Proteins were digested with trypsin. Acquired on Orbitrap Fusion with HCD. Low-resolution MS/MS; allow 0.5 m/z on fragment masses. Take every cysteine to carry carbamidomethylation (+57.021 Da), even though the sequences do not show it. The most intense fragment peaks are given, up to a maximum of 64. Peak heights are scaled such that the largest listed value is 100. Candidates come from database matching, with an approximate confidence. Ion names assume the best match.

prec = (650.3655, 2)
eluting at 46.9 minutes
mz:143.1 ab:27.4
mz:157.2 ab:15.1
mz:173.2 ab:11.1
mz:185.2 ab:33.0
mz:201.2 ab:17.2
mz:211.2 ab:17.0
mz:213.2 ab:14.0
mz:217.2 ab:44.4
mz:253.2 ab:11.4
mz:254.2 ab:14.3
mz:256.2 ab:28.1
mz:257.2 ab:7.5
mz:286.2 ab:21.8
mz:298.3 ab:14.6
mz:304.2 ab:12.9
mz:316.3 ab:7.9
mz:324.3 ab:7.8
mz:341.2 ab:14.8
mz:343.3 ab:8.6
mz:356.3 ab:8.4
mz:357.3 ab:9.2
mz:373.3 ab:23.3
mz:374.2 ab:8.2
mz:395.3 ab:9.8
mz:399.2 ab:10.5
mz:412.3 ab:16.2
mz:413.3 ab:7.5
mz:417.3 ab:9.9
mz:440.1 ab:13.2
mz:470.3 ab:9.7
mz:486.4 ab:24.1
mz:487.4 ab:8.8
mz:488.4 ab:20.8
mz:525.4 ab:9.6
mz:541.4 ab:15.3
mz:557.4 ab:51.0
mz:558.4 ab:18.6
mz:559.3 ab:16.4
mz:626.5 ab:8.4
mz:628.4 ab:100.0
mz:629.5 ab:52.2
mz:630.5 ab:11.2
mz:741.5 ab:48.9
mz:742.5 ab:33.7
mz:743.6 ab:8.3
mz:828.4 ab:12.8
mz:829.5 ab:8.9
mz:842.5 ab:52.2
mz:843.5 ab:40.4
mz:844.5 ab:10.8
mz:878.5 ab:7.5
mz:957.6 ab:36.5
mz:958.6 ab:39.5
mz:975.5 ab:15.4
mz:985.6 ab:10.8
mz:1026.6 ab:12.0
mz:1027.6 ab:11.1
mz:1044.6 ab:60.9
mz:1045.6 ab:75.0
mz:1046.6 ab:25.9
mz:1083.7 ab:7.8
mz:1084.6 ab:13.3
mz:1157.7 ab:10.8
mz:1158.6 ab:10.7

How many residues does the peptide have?
Residue count: 13.

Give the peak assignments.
{"b2": 143.1, "y2": 217.2, "b3": 256.2, "b4": 343.3, "y3": 373.3, "y3 isotope": 374.2, "y4": 486.4, "y4 isotope": 487.4, "b6-H2O": 541.4, "y5": 557.4, "y5 isotope": 558.4, "y6": 628.4, "y6 isotope": 629.5, "y7": 741.5, "y8": 842.5, "y9": 957.6, "y10-H2O": 1026.6, "y10": 1044.6, "b11": 1083.7, "y11": 1157.7}

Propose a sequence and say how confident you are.
AALSDTLAALRPT - firm

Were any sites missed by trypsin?
Missed sites: 0.

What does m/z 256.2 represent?
The peak at m/z 256.2 is the ion b3, which here means the first 3 residues (AAL), charge 1+.

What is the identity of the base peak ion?
The annotation at m/z 628.4 is y6, which stands for the last 6 residues (AALRPT), charge 1+.